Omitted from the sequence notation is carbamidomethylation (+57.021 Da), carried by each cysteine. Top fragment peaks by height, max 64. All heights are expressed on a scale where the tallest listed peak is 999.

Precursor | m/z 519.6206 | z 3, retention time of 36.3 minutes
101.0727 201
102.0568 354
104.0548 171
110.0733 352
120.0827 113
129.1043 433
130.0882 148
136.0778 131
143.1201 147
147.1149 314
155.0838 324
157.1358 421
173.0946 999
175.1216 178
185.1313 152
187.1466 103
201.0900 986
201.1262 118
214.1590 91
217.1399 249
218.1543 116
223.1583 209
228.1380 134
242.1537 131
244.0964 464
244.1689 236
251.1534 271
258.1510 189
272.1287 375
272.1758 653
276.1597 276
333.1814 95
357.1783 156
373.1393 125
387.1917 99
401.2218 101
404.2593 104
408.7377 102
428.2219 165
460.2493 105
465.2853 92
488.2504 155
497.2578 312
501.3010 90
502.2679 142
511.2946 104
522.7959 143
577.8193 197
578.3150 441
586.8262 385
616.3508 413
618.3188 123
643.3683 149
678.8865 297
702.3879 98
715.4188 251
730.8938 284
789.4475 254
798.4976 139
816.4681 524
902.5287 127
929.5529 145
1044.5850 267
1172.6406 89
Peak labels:
  175.12 y1 +R
  272.18 y2 +P
  401.22 y3 +E
  616.35 y5 +SK
  715.42 y6 +V
  816.47 y7 +T
  408.74 y7^2+
  929.55 y8 +I
  465.29 y8^2+
  1044.59 y9 +D
  522.80 y9^2+
  1172.64 y10 +Q
  586.83 y10^2+
  643.37 y11^2+ +I
  678.89 y12^2+ +A
  201.09 b2 +AE
  272.13 b3 +A
  577.82 y10-H2O^2+
  578.32 y10-NH3^2+
  173.09 a2
  157.14 internal-AI-CO
  185.13 internal-AI
  201.13 internal-TV
  214.16 internal-IQ-CO
  242.15 internal-IQ
  244.10 internal-QD
  258.15 internal-KE
  428.22 internal-AIQD
  101.07 imm. Q
  102.06 imm. E
Candidates:
1. AEAIQDITVSKEPR: firm
Modified residues: none
Error: +12.4 ppm
Explained intensity: 59%
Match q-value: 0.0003
From protein: DNA repair protein RadA (radA, A0A5F0MG94)
Residues: 58-71
Taxon: Carnobacterium divergens
Precursor neutral mass: 1555.840 Da
Order not shown by the fragments: A1-E2, S10-K11

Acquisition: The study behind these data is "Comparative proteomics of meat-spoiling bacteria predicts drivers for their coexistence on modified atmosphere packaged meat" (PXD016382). The sample: material: bacterial cells; medium: meat simulation medium; time: exponential growth phase. Digestion protease: trypsin. Data were collected with HCD fragmentation on Q Exactive HF-X.